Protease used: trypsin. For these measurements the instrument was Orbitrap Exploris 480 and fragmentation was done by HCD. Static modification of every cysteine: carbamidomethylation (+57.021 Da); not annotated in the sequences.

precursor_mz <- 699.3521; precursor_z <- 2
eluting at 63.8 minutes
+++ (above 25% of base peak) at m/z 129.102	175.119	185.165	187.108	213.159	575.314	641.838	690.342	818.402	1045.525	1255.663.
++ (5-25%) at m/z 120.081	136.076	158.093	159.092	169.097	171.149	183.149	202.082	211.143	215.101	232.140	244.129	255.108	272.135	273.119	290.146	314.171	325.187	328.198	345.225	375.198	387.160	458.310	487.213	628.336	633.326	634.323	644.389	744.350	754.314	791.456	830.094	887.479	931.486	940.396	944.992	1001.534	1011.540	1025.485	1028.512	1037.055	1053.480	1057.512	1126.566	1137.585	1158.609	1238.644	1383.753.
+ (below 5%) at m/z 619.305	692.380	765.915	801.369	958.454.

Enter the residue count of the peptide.
A total of 11 residues.

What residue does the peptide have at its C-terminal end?
Arginine (R).

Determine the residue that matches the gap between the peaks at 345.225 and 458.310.
Here the gap is 113.085, a match for leucine or isoleucine (L/I) with its residue mass of 113.084.

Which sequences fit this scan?
DRDGYFWILGR
Confidence: very strong, 99%

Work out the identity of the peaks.
F immonium = 120.081, Y immonium = 136.076, y1-NH3 = 158.093, W immonium = 159.092, y1 = 175.119, y2 = 232.140, b2-NH3 = 255.108, b2 = 272.135, y3-NH3 = 328.198, y3 = 345.225, b3 = 387.160, y4 = 458.310, y10-NH3^2 = 633.326, y10^2 = 641.838, y5 = 644.389, precursor-H2O^2 = 690.342, b6 = 754.314, y6 = 791.456, b7 = 940.396, y8 = 1011.540, a8 = 1025.485, b8 = 1053.480, y9 = 1126.566